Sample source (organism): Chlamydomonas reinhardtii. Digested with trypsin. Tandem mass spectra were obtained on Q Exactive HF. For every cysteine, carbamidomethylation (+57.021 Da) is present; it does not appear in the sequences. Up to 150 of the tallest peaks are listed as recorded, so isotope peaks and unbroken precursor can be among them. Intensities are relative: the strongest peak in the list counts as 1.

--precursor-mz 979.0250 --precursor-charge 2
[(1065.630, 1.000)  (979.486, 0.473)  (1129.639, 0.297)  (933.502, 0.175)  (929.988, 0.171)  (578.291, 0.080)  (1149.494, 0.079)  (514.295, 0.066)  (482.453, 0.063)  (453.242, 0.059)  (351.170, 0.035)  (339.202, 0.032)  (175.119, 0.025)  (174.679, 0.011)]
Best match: VGLNSIEDPVVKQNLM(ox)GK 0.60
Explained peaks: 1129.639 (y10), 933.502 (y8), 578.291 (y5), 514.295 (y5-CH4SO), 453.242 (b5-H2O), 351.170 (y3)